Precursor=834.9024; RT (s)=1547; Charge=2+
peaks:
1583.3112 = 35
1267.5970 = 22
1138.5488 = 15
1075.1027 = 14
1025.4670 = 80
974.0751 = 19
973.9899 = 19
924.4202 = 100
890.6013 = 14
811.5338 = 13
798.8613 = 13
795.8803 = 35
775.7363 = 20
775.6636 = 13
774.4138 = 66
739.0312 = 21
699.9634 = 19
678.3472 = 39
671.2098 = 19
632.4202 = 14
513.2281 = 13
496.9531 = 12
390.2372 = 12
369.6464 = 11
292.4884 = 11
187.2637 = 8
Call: SVSGAEITPGTEFMSR
Chance of being right: 0.90
Modifications: none
Matched intensity: 35%
Bonds covered: 4 of 15
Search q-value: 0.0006
Protein match: 5'-3' exoribonuclease (SS50377_13540, V6LRY8)
Location: 127-142
Species: Spironucleus salmonicida
Residues the ladder does not order: S1-A5, P9-R16
Fragment matches:
924.4202 y8+
1025.4670 y9+
1267.5970 y11+
1138.5488 y10+
513.2281 b6-H2O+

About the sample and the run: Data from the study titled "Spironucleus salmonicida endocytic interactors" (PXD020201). Biological source: Spironucleus salmonicida. The study looks at the endocytic system of Giardia lamblia and related metamonads, including clathrin heavy chain (CHC) and light chain across lineages. For Spironucleus salmonicida, HA-tagged CHC interactors were identified by native (non-cross-linked) co-immunoprecipitation, with co-IPs from non-transgenic wild-type parasites as controls. Experimental condition: extract: native anti-HA co-immunoprecipitation eluate. Enzyme used for proteolysis: trypsin. Run on Orbitrap Fusion Lumos.